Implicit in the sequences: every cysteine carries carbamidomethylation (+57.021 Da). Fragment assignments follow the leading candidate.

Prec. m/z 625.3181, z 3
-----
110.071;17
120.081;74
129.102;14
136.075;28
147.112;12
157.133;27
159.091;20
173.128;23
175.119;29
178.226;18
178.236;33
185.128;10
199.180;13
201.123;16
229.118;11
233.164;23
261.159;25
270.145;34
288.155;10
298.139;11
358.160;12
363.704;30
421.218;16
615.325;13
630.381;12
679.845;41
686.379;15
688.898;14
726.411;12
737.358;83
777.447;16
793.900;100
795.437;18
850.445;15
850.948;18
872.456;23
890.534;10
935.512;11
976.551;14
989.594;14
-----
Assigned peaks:
| m/z | ion |
|---|---|
| 120.08 | imm. F |
| 173.13 | SI-CO internal |
| 175.12 | y1 |
| 201.12 | SI internal |
| 229.12 | ID internal |
| 233.16 | LF-CO internal |
| 261.16 | LF internal |
| 270.15 | b3-H2O |
| 288.16 | b3 |
| 358.16 | IDE internal |
| 363.70 | y5^2 |
| 421.22 | y6^2 |
| 615.33 | y9^2 |
| 679.85 | y10^2 |
| 726.41 | y5 |
| 737.36 | y11^2 |
| 793.90 | y12^2 |
| 850.45 | y13^2 |
| 850.95 | y13^2 13C |
First choice: SSIIDELFQDRFFTR
Certainty: confident
Modified residues: none
Calculated monoisotopic mass: 1872.9370 Da
Error: -2.4 ppm
Share of listed intensity explained: 63%
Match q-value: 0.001
Protein: Clusterin (CLU, P10909)
Position in protein: 184-198
Species: Homo sapiens
Observed mass: 1872.932 Da

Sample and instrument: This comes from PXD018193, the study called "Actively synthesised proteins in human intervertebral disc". The biological source of the sample is Homo sapiens. The digesting enzyme was trypsin. Instrument: Orbitrap Fusion Lumos (fragmentation by HCD).